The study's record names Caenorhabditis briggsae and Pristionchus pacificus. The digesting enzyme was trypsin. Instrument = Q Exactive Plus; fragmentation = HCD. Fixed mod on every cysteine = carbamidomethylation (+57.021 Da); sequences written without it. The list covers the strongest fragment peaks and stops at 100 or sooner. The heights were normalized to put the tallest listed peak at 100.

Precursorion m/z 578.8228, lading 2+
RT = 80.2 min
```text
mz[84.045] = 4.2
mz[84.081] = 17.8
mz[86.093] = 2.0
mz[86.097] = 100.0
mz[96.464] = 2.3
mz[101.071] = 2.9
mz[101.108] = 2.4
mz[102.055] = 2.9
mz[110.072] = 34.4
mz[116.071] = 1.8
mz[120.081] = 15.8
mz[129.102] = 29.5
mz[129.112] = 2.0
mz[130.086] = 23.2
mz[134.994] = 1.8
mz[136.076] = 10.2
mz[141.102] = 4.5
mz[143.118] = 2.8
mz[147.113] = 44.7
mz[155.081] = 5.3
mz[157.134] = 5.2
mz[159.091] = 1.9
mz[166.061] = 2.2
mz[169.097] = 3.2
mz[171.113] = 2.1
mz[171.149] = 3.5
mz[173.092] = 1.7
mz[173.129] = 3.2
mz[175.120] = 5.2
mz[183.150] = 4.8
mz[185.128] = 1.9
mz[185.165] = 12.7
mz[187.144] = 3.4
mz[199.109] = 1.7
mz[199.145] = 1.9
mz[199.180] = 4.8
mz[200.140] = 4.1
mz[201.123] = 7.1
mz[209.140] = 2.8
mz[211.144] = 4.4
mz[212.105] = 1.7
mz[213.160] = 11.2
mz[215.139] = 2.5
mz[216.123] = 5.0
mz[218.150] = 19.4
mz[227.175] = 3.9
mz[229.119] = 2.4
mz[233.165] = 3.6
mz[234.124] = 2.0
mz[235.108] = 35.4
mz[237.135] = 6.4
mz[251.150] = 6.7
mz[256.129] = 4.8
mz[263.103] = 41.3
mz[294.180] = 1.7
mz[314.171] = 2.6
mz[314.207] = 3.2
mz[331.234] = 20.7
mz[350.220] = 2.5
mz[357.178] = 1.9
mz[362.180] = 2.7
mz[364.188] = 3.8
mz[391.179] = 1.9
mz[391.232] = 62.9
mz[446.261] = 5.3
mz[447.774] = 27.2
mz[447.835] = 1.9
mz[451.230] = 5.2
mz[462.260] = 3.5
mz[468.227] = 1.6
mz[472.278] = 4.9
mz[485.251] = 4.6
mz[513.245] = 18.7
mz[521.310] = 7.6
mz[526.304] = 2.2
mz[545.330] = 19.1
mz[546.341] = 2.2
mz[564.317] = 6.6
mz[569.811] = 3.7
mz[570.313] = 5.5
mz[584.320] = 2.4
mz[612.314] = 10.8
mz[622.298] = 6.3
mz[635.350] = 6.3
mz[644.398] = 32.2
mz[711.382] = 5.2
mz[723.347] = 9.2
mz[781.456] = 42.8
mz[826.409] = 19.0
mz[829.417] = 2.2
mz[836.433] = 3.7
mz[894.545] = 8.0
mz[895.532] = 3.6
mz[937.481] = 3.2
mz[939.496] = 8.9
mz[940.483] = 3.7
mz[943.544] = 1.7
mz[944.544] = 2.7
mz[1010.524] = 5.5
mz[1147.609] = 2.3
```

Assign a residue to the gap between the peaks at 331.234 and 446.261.
Subtraction gives 115.027, which matches the residue mass of aspartate (D) (115.027).

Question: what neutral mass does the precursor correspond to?
That works out to 1155.631 Da: (m/z − 1.00728) × 2.

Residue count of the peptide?
It contains 10 residues.

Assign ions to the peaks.
147.113 → y(1)
218.150 → y(2)
331.234 → y(3)
446.261 → y(4)
545.330 → y(5)
644.398 → y(6)
781.456 → y(7)
391.232 → y(7)++
894.545 → y(8)
447.774 → y(8)++
521.310 → y(9)++
263.103 → b(2)
513.245 → b(4)
612.314 → b(5)
711.382 → b(6)
826.409 → b(7)
939.496 → b(8)
1010.524 → b(9)
129.102 → y(1)-H2O
130.086 → y(1)-NH3
200.140 → y(2)-H2O
201.123 → y(2)-NH3
314.207 → y(3)-NH3
235.108 → a(2)
485.251 → a(4)
584.320 → a(5)
569.811 → precursor-H2O++
570.313 → precursor-NH3++
157.134 → internal LA-CO
171.149 → internal VV-CO
185.128 → internal LA
199.145 → internal VV
209.140 → internal HV-CO
229.119 → internal DL
237.135 → internal HV
251.150 → internal IH
314.171 → internal VVD
350.220 → internal IHV
451.230 → internal HVVD
84.081 → immonium K-NH3
86.097 → immonium L/I
101.108 → immonium K
110.072 → immonium H
120.081 → immonium F

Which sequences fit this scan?
DFIHVVDLAK 99%

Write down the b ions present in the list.
b2, b4, b5, b6, b7, b8 and b9.

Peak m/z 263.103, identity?
That's b(2) at m/z 263.103, in other words the first 2 residues (DF), charge 1+.

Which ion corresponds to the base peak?
m/z 86.097 represents immonium L/I, namely the immonium ion of leucine or isoleucine.

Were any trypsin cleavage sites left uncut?
Zero.